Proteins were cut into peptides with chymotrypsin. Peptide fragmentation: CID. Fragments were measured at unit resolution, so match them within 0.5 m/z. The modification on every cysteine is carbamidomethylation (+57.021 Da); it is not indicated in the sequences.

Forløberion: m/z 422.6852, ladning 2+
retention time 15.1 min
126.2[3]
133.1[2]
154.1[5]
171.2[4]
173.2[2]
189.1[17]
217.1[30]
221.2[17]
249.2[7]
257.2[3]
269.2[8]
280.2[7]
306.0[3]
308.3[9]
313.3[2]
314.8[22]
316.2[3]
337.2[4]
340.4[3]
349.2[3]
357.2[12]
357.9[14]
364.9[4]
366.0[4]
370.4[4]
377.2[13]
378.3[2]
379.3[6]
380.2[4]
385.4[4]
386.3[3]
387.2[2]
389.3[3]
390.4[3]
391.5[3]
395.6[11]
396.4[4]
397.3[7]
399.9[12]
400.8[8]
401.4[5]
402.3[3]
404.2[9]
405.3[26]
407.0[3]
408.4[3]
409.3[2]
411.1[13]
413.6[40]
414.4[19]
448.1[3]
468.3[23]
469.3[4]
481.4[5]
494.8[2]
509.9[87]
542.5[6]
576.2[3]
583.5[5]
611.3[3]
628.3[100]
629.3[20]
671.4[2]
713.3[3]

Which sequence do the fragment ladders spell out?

Since the precursor at m/z 422.6852 has charge 2+, its neutral mass is 843.356 Da.

For the y series, read from the C-terminus and start from water plus a proton (19.018):
y2 269.2: +250.2 = a gap that may be H + L/I, or S + Y (this step gives no order)
y3 397.3: +128.1 = K/Q
y4 468.3: +71.0 = A
y5 628.3: +160.0 = C(+57.02)
From the end of the y ladder to the whole peptide (MH+): 216.1 = a gap that may be D + T, or E + S (this step gives no order)

Take a proton (1.007) as the start and read the b series from the N-terminus:
b2 217.1: +216.1 = a gap that may be D + T, or E + S (this step gives no order)
b3 377.2: +160.1 = C(+57.02)
b4 448.1: +70.9 = A
b5 576.2: +128.1 = K/Q
b6 713.3: +137.1 = H
Beyond the last b ion, up to the whole peptide (MH+, less water): 113.1 = L/I

Combined: [216.1]CA(K/Q)HL. These steps give only the mass of each gap. Mass does not tell L from I, so L stands for either.

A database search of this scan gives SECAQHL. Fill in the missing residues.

SE weighs 216.075, for the gap of 216.1.
Its calculated mass is 843.355 Da, and the precursor gives 843.356.

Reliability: 0.98
Assigned peaks: y5 628.3; precursor-H2O++ 413.6; b2 217.1; y4 468.3; y5++ 314.8; y5 M+1 629.3; a2 189.1; b3 377.2; b6++ 357.2; y2 269.2; y3 397.3; y4 M+1 469.3; b5 576.2; y5-NH3 611.3; b6 713.3; b4 448.1; a3 349.2; b3 M+1 378.3